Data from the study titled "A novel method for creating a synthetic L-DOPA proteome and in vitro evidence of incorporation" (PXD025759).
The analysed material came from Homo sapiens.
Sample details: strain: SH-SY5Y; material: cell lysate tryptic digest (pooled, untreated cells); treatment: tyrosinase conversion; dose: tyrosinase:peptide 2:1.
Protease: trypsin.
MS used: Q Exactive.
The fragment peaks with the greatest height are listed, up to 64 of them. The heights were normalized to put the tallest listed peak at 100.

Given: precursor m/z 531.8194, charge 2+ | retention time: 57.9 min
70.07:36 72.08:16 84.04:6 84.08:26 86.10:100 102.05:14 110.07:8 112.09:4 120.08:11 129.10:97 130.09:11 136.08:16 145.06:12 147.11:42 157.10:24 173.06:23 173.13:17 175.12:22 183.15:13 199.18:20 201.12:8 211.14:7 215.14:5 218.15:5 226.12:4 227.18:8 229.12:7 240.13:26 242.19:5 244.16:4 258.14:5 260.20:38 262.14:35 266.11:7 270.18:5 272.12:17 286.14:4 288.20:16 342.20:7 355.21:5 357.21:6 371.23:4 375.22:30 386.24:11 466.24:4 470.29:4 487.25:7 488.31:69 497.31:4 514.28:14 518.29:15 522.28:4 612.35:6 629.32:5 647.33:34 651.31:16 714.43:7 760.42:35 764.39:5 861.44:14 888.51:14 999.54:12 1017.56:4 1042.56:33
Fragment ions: y1 +R at 175.12; b1 +[Carbamyl]-T at 145.06; b2 +L at 258.14; b3 +L at 371.23; b5 +EF at 647.33; b6 +L at 760.42; b7 +K at 888.51; b2-18 at 240.13; b5-18 at 629.32; internal-EFLK at 518.29; E-18 immonium at 84.04; K-17 immonium at 84.08; L/I immonium at 86.10; E immonium at 102.05; R-17 immonium at 112.09; F immonium at 120.08
Sequence: [Carbamyl]-TLLEFLKR
Probability: 0.70
Measured neutral mass: 1061.624 Da